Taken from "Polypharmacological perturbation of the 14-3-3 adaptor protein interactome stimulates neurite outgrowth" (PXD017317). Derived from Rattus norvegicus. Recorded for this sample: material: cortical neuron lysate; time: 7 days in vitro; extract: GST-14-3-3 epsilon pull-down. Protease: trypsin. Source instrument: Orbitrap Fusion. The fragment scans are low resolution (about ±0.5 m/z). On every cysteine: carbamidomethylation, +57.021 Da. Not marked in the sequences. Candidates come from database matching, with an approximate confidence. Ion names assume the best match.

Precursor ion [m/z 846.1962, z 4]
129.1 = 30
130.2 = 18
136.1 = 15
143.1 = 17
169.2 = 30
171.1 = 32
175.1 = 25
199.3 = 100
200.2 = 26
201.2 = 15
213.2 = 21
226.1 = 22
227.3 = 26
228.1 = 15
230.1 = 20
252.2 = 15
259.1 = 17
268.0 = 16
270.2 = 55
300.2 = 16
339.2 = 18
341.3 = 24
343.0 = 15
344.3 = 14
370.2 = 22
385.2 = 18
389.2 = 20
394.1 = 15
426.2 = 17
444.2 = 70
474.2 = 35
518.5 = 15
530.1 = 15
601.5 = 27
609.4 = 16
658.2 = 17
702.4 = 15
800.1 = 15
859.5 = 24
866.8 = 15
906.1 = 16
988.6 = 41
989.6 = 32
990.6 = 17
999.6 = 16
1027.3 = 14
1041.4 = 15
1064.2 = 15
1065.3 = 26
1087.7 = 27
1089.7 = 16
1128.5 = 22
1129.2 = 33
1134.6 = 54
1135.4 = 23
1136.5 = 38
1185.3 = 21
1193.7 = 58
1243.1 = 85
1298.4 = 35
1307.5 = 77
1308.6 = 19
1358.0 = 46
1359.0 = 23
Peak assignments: 199.3 is b2 | 1243.1 is y21(2+) | 1307.5 is y22(2+) | 270.2 is b3 | 1358.0 is y23(2+) | 988.6 is y8 | 1298.4 is y22-18(2+) | 989.6 is y8 M+1 | 171.1 is a2 | 1087.7 is y9 | 601.5 is y5 | 175.1 is y1 | 341.3 is a4 | 859.5 is y7 | 1128.5 is y19(2+) | 389.2 is y3 | 999.6 is y17(2+) | 252.2 is b3-18 | 1064.2 is y18(2+)
Putative IDs:
1. TPAVEGLTEVEEEELRAELAKVEEEIVTLR: 99%
Modifications: none
Mass error: -0.2 ppm
From protein: Tumor protein D54 (Tpd52l2, Q6PCT3)
Protein's organism: Rattus norvegicus
Neutral mass: 3380.756 Da
Order not fixed by the main ion series: T1-P2, V4-L7, V10-E11, E14-K21, I26-V27, T28-L29